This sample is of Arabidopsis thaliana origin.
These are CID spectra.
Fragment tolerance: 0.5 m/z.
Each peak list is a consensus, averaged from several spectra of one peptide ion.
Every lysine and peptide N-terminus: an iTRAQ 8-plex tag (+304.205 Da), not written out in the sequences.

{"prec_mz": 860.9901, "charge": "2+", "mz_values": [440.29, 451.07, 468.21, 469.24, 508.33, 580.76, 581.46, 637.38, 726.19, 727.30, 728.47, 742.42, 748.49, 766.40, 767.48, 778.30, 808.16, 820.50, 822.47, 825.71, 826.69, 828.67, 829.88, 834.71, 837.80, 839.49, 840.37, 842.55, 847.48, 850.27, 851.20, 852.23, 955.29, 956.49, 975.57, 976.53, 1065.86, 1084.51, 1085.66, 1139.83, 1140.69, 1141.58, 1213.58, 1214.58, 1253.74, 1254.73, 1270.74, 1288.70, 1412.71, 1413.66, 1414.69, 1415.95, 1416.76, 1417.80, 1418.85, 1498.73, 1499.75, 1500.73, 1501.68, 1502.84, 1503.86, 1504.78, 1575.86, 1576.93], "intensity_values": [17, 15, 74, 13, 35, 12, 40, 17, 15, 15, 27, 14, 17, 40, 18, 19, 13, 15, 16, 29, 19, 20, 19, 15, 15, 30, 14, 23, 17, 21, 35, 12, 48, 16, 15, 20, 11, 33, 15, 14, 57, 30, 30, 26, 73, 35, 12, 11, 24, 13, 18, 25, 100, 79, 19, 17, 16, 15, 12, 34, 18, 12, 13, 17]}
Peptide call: YIFQVEEGK [99%]
Formula: C66[13C]14H125N17[15N]2O22; Theoretical neutral mass: 1719.9657 Da; Explained intensity: 46%; Backbone bonds with an ion: 7 of 8; From protein: Long chain acyl-CoA synthetase 4 (LACS4, Q9T0A0); Organism: Arabidopsis thaliana
Interpreted peaks: b1 = 468.21 | y8 = 1253.74 | y7 = 1140.69 | b2 = 581.46 | y4 = 766.40 | y2 = 508.33 | y8 isotope = 1254.73 | b6 = 1084.51 | b4-NH3 = 839.49 | y7 isotope = 1141.58 | b7 = 1213.58 | b3 = 728.47 | b7 isotope = 1214.58 | y6-NH3 = 976.53 | y4 isotope = 767.48 | a1 = 440.29 | y4-H2O = 748.49 | y5-H2O = 847.48 | y3 = 637.38 | y6-H2O = 975.57 | y1 = 451.07 | b6 isotope = 1085.66 | b4-NH3 isotope = 840.37 | b1 isotope = 469.24 | b8 = 1270.74